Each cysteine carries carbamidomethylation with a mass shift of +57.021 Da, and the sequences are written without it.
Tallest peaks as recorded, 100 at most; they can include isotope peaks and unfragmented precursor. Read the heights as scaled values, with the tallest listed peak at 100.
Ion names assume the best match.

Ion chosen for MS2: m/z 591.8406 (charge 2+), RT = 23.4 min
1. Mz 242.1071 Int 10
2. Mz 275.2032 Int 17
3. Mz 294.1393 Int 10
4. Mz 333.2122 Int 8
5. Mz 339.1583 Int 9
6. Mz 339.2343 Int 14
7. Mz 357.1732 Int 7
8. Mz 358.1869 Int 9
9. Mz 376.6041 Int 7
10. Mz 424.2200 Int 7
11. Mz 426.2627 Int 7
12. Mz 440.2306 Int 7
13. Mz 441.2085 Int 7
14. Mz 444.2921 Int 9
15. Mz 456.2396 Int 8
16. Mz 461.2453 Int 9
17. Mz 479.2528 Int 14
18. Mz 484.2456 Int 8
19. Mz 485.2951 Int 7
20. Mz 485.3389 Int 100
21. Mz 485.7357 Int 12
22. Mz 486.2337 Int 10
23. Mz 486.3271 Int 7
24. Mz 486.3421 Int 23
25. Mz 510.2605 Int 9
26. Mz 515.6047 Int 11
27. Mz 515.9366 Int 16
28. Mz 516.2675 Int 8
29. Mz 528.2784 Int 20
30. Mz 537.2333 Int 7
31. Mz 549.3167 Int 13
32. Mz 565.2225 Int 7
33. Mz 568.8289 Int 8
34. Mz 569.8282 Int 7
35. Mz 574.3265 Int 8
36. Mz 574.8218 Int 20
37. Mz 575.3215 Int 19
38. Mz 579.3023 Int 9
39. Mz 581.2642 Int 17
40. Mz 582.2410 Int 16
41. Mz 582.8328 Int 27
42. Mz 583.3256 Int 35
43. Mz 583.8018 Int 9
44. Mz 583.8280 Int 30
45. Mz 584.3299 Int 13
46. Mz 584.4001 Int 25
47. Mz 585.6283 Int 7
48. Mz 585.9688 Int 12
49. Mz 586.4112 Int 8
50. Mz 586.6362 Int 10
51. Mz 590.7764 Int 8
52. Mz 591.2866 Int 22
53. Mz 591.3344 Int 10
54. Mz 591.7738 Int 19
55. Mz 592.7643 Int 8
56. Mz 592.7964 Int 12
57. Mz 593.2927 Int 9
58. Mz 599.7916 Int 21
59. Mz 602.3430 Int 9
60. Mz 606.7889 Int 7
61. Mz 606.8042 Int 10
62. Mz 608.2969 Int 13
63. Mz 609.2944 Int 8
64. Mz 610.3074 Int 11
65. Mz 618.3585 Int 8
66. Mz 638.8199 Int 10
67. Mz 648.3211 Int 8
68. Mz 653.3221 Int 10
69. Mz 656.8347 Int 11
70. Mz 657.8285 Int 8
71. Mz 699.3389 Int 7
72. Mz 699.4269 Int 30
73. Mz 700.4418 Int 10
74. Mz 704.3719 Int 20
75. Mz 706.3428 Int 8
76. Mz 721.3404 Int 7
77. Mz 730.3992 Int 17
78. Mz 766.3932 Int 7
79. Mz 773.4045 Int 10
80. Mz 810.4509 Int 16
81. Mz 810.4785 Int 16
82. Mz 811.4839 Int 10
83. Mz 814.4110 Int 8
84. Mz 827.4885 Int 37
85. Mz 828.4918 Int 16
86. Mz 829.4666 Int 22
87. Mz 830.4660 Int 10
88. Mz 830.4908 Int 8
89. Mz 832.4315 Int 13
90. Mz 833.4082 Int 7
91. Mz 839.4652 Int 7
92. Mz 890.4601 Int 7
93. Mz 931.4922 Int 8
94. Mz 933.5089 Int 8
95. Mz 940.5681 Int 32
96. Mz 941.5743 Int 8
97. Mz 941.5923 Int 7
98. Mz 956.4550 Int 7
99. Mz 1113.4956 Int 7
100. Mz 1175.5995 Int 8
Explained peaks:
275.2032,y2
485.3389,y4
584.4001,y5
699.4269,y6
827.4885,y7
940.5681,y8
484.2456,b4
810.4509,y7-NH3
339.1583,b3-NH3
581.2642,b5-H2O
582.2410,b5-NH3
890.4601,b8-H2O
582.8328,p-H2O^2
583.3256,p-NH3^2
339.2343,int. PLK
357.1732,int. IQD
456.2396,int. IQDV
583.8280,p-NH3^2+i
584.3299,p-NH3^2+2i
828.4918,y7+i
941.5743,y8+i
Sequences that fit:
#1 QNIQDVPLKK, very strong
Modifications: none; Chemical formula: C52H91N15O16; Theoretical neutral mass: 1181.6768 Da; Bonds covered: 6 of 9; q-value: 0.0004; Observed mass: 1181.667 Da; Termini: one end was not made by the enzyme; Order not shown by the fragments: Q1-N2, P7-L8

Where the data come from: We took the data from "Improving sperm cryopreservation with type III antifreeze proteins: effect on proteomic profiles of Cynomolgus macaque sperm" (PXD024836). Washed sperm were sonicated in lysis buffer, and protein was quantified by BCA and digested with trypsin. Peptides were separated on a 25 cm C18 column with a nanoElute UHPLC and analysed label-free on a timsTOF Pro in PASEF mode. The sample was digested using trypsin. These spectra were measured on timsTOF Pro.